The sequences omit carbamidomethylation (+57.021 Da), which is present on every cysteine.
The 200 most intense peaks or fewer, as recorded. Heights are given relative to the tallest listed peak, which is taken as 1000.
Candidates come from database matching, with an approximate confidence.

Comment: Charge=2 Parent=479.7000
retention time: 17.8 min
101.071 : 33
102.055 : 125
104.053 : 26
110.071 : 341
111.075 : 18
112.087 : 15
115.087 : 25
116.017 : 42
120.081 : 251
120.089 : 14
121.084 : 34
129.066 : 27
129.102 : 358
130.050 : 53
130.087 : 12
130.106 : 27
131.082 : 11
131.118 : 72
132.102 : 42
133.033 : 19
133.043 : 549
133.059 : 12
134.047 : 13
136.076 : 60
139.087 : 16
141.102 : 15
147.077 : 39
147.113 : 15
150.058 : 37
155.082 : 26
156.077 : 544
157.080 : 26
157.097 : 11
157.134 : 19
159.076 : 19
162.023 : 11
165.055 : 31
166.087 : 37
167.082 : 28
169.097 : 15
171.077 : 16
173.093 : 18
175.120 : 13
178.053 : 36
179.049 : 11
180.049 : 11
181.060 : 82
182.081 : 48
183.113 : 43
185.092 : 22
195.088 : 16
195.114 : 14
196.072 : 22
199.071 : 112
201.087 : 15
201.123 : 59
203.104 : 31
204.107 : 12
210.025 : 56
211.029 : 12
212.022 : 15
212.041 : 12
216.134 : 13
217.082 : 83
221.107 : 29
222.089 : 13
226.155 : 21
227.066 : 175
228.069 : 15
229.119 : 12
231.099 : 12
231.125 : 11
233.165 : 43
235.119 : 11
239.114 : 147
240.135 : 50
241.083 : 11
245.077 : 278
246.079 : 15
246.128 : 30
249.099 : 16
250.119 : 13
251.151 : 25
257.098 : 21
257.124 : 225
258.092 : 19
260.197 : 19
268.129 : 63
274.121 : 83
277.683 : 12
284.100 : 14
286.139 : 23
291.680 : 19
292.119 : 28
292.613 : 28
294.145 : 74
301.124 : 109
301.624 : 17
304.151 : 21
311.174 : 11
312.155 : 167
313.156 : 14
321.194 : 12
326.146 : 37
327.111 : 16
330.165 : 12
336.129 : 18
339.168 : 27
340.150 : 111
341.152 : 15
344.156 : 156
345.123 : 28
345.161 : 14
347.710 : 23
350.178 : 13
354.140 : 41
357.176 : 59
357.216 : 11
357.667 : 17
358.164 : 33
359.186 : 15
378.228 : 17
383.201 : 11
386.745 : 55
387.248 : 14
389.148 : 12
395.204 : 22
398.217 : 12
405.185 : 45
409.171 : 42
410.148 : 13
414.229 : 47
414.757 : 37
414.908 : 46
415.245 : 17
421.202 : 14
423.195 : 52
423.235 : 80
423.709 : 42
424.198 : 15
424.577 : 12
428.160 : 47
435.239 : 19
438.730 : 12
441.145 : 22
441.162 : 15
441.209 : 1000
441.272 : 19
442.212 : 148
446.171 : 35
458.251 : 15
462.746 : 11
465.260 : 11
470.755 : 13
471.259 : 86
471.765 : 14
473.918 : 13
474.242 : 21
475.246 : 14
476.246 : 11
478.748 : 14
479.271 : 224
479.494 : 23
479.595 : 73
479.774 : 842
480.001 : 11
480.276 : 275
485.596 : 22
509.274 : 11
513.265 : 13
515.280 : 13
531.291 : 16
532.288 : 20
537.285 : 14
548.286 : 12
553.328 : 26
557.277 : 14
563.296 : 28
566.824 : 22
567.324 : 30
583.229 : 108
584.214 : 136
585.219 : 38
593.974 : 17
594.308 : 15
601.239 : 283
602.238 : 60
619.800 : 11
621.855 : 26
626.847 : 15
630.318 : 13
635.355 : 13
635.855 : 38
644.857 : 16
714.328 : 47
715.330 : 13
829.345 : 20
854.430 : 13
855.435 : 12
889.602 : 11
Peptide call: EDICPSTH
P(correct): 99%
Other possibilities: -
Chemical formula: C38H59N11O16S | Calculated monoisotopic mass: 957.3862 Da | Precursor mass error: -0.8 ppm | Backbone bonds with an ion: 7 of 7 | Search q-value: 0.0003 | Measured neutral mass: 957.385 Da | Stretches of unproven order: none
Peak assignments: [(102.055, "a(1)"), (110.071, "imm. H"), (111.075, "imm. H isotope"), (133.043, "imm. C(cam)"), (134.047, "imm. C(cam) isotope"), (156.077, "y(1)"), (157.080, "y(1) isotope"), (157.097, "internal PS-28"), (167.082, "internal PS-18"), (185.092, "internal PS"), (201.123, "internal DI-28"), (217.082, "a(2)"), (221.107, "y(4)^2+"), (227.066, "b(2)-18"), (228.069, "b(2)-18 isotope"), (229.119, "internal DI"), (239.114, "y(2)-18"), (245.077, "b(2)"), (246.079, "b(2) isotope"), (246.128, "internal IC-28"), (257.124, "y(2)"), (258.092, "internal CP"), (268.129, "internal PST-18"), (274.121, "internal IC"), (286.139, "internal PST"), (292.119, "y(5)-18^2+"), (301.124, "y(5)^2+"), (301.624, "y(5)^2+ isotope"), (326.146, "y(3)-18"), (327.111, "internal CPS-18"), (330.165, "a(3)"), (340.150, "b(3)-18"), (341.152, "b(3)-18 isotope"), (344.156, "y(3)"), (345.123, "internal CPS"), (345.161, "y(3) isotope"), (357.667, "y(6)^2+"), (358.164, "b(3)"), (389.148, "internal DIC"), (423.195, "y(4)-18"), (424.198, "y(4)-18 isotope"), (441.209, "y(4)"), (442.212, "y(4) isotope"), (446.171, "internal CPST"), (583.229, "y(5)-18"), (601.239, "y(5)"), (602.238, "y(5) isotope"), (714.328, "y(6)"), (715.330, "y(6) isotope"), (829.345, "y(7)")]

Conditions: Organism(s): Homo sapiens. Conditions of this sample: material: prefrontal cortex, sarkosyl-insoluble filament extract; clinical group: FTLD-TDP type C; extract: sarkosyl-insoluble, chymotrypsin digest; fraction: 1. The protein sample was treated with chymotrypsin for digestion. The peptide ions were fragmented by HCD; the mass spectrometer was Q Exactive Plus.